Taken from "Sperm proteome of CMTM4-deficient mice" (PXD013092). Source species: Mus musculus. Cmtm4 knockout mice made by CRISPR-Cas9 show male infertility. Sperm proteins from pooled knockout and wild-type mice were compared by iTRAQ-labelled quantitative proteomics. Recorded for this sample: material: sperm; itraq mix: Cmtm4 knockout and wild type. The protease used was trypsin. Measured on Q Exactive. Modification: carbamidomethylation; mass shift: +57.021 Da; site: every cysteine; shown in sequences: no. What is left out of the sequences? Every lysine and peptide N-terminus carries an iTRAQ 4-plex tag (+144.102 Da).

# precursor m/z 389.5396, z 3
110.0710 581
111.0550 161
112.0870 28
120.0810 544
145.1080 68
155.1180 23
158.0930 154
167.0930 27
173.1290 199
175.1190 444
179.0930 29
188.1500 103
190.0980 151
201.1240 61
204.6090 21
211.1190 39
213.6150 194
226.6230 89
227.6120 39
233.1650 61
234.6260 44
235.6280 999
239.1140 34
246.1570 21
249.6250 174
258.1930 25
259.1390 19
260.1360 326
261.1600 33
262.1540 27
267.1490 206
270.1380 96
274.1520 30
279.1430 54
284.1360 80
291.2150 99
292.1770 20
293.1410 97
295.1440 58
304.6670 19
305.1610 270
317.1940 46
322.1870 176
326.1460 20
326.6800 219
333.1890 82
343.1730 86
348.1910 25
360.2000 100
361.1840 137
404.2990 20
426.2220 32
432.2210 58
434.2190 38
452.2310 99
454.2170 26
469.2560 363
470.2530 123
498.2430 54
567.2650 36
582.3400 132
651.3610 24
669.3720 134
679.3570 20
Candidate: DTHSLFFR [99%]
Mods: only the fixed ones
Formula: C51[13C]3H79N14[15N]O14
Monoisotopic mass: 1165.6002 Da
Error: -2.8 ppm
Cleavages seen: 7 of 7
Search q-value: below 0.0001
From protein: Dolichyl-diphosphooligosaccharide--protein glycosyltransferase 48 kDa subunit (Ddost, O54734)
Location: 43-50
Taxon: Mus musculus
Neutral mass: 1165.597 Da
Order not fixed by the main ion series: none
Peak identities:
- 110.0710: immonium H
- 120.0810: immonium F
- 175.1190: y1
- 469.2560: y3
- 260.1360: b1
- 305.1610: y2-NH3
- 326.6800: y5-NH3++
- 267.1490: int FF-CO
- 173.1290: int SL-CO
- 322.1870: y2
- 249.6250: b3++
- 158.0930: y1-NH3
- 361.1840: b2
- 669.3720: y5
- 582.3400: y4
- 470.2530: a3
- 452.2310: y3-NH3
- 293.1410: b4++
- 343.1730: b2-H2O
- 333.1890: a2
- 284.1360: b4-H2O++
- 145.1080: cleaved tag
- 233.1650: int LF-CO
- 201.1240: int SL
- 295.1440: int FF
- 498.2430: b3
- 211.1190: int TH-CO
- 567.2650: b4-H2O
- 239.1140: int TH
- 261.1600: int LF
- 112.0870: immonium R-NH3
- 348.1910: int SLF
- 651.3610: y5-H2O
- 326.1460: int THS